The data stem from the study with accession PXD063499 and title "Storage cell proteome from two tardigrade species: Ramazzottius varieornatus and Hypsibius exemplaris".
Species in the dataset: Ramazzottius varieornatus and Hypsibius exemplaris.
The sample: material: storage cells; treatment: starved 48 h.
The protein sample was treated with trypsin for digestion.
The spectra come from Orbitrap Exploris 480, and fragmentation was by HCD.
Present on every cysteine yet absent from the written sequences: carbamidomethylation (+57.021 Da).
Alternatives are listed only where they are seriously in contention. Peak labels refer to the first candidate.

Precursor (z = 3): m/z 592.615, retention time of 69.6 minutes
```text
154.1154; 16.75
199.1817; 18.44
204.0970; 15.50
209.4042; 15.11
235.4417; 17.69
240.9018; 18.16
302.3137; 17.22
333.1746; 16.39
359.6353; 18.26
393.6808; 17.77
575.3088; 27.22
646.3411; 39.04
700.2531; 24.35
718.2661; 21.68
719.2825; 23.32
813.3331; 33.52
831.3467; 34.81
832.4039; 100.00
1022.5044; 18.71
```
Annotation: 333.1746 (y3); 575.3088 (y5); 646.3411 (y6); 832.4039 (y8); 718.2661 (b6); 359.6353 (b6 2+); 831.3467 (b7); 700.2531 (b6-H2O); 813.3331 (b7-H2O)
Candidates:
1) M[+15.9949]M[+15.9949]HQASLLGEAIEDAK (90%)
Chemical formula: C73H122N20O27S2
Calculated monoisotopic mass: 1774.8230 Da
Intensity explained: 64%
Cleavages seen: 6 of 15
Source protein: thioredoxin-disulfide reductase (NADPH) (BV898_01446, A0A1W0XBQ9)
Species: Hypsibius exemplaris
Observed mass: 1774.823 Da
Order taken from the database: M1-S6, G9-E10, I12-E13, D14-K16